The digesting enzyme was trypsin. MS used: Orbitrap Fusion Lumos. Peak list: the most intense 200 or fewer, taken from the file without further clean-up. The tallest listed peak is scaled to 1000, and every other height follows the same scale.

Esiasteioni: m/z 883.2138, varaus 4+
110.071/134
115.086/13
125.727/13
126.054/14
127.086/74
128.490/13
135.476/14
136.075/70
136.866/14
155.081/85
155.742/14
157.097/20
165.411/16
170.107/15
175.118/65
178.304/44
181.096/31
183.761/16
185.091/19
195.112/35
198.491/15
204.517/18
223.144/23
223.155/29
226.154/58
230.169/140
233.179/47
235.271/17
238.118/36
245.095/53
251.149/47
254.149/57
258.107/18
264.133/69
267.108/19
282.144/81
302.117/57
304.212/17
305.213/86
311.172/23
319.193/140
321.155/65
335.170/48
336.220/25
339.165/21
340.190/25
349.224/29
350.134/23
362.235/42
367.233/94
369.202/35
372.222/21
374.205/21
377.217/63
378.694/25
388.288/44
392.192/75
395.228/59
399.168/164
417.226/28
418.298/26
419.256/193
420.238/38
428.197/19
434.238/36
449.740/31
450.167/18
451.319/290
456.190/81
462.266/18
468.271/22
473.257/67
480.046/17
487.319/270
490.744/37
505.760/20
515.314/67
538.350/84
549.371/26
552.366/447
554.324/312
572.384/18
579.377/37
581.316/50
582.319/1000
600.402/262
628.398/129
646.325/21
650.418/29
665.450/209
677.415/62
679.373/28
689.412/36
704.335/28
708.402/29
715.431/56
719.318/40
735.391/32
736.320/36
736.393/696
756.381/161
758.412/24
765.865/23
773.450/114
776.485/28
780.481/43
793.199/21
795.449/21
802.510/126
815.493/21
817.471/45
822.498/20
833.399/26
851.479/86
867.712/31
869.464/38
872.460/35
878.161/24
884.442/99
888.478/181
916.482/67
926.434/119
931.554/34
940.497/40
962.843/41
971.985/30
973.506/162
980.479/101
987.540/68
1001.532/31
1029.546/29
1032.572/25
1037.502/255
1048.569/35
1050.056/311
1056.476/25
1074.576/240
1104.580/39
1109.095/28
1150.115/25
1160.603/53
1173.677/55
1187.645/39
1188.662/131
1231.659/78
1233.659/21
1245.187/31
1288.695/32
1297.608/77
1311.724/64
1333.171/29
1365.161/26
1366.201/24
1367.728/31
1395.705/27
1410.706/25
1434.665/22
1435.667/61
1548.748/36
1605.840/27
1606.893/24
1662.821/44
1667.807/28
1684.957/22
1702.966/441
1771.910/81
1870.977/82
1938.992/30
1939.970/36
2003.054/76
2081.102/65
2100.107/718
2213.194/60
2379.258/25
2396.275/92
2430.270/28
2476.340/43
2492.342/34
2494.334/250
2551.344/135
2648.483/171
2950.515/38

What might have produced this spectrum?
(+304.21)-GGYPGPM(+15.99)GPPSIPPSFRPEDELEHLTK(+304.21) (very high)

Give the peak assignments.
m/z 582.319: b3
m/z 736.393: b5
m/z 552.366: y2
m/z 554.324: a3
m/z 1050.056: y15(2+)
m/z 451.319: y1
m/z 1037.502: b8
m/z 665.450: y3
m/z 419.256: b2
m/z 399.168: int. PGPM(+15.99)
m/z 973.506: b8-64
m/z 110.071: imm H
m/z 802.510: y4
m/z 980.479: b7
m/z 2396.275: y18
m/z 305.213: cleaved tag
m/z 456.190: int. PGPM(+15.99)G
m/z 282.144: int. PPS
m/z 136.075: imm Y
m/z 264.133: int. PPS-18
m/z 916.482: b7-64
m/z 473.257: y9(3+)
m/z 2081.102: y15-18
m/z 395.228: int. PPSI
m/z 302.117: int. GPM(+15.99)
m/z 1173.677: y7
m/z 362.235: b1
m/z 931.554: y5
m/z 1288.695: y8
m/z 1001.532: y14(2+)
m/z 1367.728: b12-64
m/z 708.402: a5
m/z 679.373: b4
m/z 1150.115: y17(2+)
m/z 2379.258: y18-17
m/z 339.165: int. GPPS

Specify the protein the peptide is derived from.
Lipoma-preferred partner homolog (Lpp, Q8BFW7), residues 373 to 399.

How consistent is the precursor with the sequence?
Since the calculated m/z is 883.2125, the error works out to +1.5 ppm.

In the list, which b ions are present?
b1, b2, b3, b4, b5, b7 and b8.